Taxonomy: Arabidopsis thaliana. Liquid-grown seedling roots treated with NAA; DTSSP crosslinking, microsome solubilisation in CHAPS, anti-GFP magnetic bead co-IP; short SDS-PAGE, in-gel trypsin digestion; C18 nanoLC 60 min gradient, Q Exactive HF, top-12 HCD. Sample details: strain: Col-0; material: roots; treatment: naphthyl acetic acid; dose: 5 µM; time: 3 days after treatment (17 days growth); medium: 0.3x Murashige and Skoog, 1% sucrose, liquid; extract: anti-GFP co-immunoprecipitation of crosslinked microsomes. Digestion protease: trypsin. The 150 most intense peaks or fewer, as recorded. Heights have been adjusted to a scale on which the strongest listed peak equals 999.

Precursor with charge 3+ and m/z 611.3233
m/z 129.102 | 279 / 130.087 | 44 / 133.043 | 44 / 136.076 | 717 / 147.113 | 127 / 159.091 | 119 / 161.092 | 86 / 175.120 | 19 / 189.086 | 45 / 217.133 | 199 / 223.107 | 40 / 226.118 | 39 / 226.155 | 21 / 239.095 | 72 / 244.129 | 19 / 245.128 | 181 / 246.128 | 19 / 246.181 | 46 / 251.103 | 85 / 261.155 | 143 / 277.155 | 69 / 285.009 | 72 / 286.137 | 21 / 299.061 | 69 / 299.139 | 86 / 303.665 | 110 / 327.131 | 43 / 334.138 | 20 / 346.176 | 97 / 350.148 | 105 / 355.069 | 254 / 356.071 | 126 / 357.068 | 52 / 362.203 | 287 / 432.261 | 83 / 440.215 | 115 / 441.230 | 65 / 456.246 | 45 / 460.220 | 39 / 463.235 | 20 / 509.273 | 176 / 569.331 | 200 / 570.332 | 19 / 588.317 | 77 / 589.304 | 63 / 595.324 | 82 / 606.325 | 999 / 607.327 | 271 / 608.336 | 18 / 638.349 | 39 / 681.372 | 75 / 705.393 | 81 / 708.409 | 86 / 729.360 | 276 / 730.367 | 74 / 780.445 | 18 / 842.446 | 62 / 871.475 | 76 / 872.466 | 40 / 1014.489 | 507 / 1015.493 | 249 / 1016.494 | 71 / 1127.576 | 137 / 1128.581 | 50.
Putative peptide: KPTELC[Carbamidomethyl]LGDLVPFTNK 99%
Mods: carbamidomethylation on C6
Chemical formula: C82H134N20O25S
Precursor mass error: -3.8 ppm
Intensity explained: 64%
Bond coverage: 12 of 15
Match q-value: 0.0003
Precursor neutral mass: 1830.948 Da
Labelled peaks: y1-H2O at 129.10 | y1-NH3 at 130.09 | imm. C(cam) at 133.04 | y1 at 147.11 | PF-CO internal at 217.13 | b2 at 226.16 | y2-NH3 at 244.13 | PF internal at 245.13 | y2 at 261.16 | y5++ at 303.67 | PFT internal at 346.18 | y3 at 362.20 | b8-H2O++ at 441.23 | b4 at 456.25 | PFTN internal at 460.22 | y4 at 509.27 | b5 at 569.33 | b5 isotope at 570.33 | y5-H2O at 588.32 | y5-NH3 at 589.30 | y5 at 606.33 | y5 isotope at 607.33 | y5 2nd isotope at 608.34 | y6 at 705.39 | b6 at 729.36 | b6 isotope at 730.37 | b7 at 842.45 | b9 at 1014.49 | b9 isotope at 1015.49 | b9 2nd isotope at 1016.49 | b10 at 1127.58 | b10 isotope at 1128.58